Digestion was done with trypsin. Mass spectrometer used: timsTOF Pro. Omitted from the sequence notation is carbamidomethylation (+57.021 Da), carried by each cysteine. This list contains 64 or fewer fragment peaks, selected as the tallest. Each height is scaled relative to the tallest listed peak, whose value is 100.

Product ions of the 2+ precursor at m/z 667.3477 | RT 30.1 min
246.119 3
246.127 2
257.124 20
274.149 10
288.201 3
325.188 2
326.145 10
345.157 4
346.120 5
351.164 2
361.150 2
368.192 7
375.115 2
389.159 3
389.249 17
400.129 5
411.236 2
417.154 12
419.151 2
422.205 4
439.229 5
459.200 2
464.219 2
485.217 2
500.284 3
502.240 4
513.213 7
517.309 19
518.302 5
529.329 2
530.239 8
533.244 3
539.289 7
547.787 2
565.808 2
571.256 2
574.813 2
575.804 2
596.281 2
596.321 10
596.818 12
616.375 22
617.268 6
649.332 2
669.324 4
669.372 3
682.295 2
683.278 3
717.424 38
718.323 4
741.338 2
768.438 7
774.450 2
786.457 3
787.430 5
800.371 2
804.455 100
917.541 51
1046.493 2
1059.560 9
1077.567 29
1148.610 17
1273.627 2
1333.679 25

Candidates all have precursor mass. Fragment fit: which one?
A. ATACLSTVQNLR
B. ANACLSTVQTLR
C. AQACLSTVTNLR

Answer: B

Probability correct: 0.99
Fragment annotation: 257.12 = b_3; 288.20 = y_2; 345.16 = int(ACL); 346.12 = int(NAC); 389.16 = a_4; 389.25 = y_3; 400.13 = b_4-NH3; 417.15 = b_4; 459.20 = int(NACL); 500.28 = y_4-NH3; 502.24 = a_5; 513.21 = b_5-NH3; 517.31 = y_4; 530.24 = b_5; 539.29 = y_9++; 565.81 = y_10-H2O++; 574.81 = y_10++; 616.38 = y_5; 617.27 = b_6; 717.42 = y_6; 718.32 = b_7; 786.46 = y_7-H2O; 787.43 = y_7-NH3; 800.37 = b_8-NH3; 804.46 = y_7; 917.54 = y_8; 1046.49 = b_10; 1059.56 = y_9-H2O; 1077.57 = y_9; 1148.61 = y_10; 1333.68 = precursor